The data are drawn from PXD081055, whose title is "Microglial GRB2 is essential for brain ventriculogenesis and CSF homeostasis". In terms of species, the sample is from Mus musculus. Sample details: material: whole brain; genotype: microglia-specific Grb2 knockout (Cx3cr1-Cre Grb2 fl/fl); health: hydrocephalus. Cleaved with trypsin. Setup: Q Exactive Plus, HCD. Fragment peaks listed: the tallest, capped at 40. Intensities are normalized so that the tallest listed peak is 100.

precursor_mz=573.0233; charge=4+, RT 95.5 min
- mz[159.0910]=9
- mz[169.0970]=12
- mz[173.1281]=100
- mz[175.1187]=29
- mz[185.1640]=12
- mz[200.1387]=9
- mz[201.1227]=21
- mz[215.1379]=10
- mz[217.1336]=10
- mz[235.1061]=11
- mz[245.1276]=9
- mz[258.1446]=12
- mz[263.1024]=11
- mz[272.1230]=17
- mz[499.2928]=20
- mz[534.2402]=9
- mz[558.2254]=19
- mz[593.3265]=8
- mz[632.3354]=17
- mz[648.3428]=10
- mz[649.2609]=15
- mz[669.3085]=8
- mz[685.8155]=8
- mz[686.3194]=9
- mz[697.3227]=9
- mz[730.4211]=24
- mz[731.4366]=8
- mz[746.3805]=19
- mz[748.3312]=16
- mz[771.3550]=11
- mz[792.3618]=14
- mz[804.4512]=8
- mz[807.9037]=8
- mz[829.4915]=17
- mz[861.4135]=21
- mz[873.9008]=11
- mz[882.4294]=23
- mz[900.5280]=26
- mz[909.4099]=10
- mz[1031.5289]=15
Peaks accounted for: a2 173.1281 | b2 201.1227 | y7 861.4135 | int GDV 272.1230 | y6 748.3312 | y5 649.2609 | y9 1031.5289 | y13++ 792.3618 | b3 258.1446 | y14++ 873.9008 | y15++ 909.4099 | y4 534.2402
Sequence: SLGDVAYHDYHGILVDEEEK
How sure: firm
Lower-ranked matches: -
Elemental formula: C101H149N25O36 | Monoisotopic mass: 2288.0597 Da | Error: +1.9 ppm | Source protein: Alpha-adducin (Add1, Q9QYC0) | Protein positions: 264-283 | Neutral mass: 2288.064 Da | Termini: one end was not made by the enzyme